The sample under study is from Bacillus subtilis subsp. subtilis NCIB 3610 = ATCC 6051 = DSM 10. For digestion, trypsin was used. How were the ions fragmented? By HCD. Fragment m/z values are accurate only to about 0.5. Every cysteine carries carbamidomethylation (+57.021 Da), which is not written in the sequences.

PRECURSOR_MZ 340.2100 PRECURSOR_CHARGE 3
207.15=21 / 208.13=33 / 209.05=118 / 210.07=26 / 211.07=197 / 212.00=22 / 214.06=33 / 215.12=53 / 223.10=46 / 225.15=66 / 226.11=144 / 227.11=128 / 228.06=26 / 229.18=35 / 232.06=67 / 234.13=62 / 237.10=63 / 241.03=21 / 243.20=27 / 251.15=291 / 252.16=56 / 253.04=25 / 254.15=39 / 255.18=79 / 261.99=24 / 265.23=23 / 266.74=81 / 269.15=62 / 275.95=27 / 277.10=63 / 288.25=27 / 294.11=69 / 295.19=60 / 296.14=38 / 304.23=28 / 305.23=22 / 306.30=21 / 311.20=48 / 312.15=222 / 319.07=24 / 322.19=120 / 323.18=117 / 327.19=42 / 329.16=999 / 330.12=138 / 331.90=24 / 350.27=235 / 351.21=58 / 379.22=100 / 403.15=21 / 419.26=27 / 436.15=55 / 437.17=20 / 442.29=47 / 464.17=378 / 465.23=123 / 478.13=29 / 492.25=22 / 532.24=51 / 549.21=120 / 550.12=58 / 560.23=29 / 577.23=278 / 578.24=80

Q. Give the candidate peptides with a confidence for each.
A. LHVNILPGR
Conf.: almost certain, 99%

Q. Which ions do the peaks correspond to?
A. 232.06 y2, 329.16 y3, 442.29 y4, 251.15 b2, 350.27 b3, 464.17 b4, 577.23 b5, 312.15 y3-NH3, 322.19 a3, 351.21 b3 isotope, 465.23 b4 isotope, 578.24 b5 isotope

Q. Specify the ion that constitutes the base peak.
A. At m/z 329.16: y3, corresponding to the last 3 residues (PGR), charge 1+.